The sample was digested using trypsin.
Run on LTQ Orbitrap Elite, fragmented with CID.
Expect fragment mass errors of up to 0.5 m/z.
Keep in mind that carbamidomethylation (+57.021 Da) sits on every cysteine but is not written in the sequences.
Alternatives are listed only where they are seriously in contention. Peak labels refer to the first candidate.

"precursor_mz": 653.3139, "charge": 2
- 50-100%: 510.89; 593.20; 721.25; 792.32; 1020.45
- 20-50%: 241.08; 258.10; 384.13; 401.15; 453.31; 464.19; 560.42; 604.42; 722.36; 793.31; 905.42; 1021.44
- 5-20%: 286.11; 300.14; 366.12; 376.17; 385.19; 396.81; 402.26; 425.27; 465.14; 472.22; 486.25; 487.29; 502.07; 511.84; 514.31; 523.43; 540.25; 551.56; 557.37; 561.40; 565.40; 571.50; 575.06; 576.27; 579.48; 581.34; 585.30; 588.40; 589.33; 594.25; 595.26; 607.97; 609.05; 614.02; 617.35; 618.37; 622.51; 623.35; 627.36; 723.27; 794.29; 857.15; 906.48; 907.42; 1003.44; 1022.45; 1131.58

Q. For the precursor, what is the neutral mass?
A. The neutral mass is 1304.613 Da, from (m/z − 1.00728) × 2.

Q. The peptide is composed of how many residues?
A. The peptide is 10 residues long.

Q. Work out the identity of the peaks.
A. 464.19 y3 +CER; 593.20 y4 +E; 721.25 y5 +K; 792.32 y6 +A; 396.81 y6^2+; 905.42 y7 +I; 453.31 y7^2+; 1020.45 y8 +D; 510.89 y8^2+; 560.42 y9^2+ +V; 286.11 b2 +WV; 401.15 b3 +D; 514.31 b4 +I; 585.30 b5 +A; 1131.58 b9; 1003.44 y8-NH3; 384.13 b3-NH3; 258.10 a2; 486.25 a4; 385.19 b3-NH3 isotope; 402.26 b3 isotope; 465.14 y3 isotope; 594.25 y4 isotope; 722.36 y5 isotope; 793.31 y6 isotope; 906.48 y7 isotope; 1021.44 y8 isotope

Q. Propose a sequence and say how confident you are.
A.
#1 WVDIAKECER (prob. 0.90)